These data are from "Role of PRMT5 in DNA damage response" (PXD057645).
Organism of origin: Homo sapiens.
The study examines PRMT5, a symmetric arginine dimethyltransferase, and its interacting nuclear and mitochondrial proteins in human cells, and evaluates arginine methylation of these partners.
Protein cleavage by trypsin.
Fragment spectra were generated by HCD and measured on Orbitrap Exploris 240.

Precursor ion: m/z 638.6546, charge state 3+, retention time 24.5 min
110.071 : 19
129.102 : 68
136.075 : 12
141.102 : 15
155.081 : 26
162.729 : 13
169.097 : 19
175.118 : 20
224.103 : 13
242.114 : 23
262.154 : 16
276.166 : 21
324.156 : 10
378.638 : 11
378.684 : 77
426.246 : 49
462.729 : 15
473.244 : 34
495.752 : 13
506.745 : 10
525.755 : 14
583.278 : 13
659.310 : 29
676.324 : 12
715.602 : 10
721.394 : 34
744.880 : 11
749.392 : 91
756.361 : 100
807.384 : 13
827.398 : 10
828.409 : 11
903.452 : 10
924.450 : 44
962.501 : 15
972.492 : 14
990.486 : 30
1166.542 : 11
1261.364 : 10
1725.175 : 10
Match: RTPAPPEPGSPAPGEGPSGR (0.99)
Precursor mass error: +1.5 ppm | Matched intensity: 70% | Bond coverage: 9 of 19 | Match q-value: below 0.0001 | Observed mass: 1912.942 Da
Peak annotations:
- 141.102: PA-CO internal
- 155.081: PG internal
- 169.097: PA internal
- 175.118: y1
- 224.103: PGS-H2O internal
- 242.114: PGS internal
- 262.154: b5²⁺
- 324.156: PPE internal
- 378.684: y8²⁺
- 426.246: b4
- 462.729: y10²⁺
- 473.244: y5
- 495.752: b10²⁺
- 525.755: y12-H2O²⁺
- 583.278: y13²⁺
- 659.310: y7
- 721.394: a7
- 749.392: b7
- 756.361: y8
- 827.398: y9
- 924.450: y10
- 972.492: b10-H2O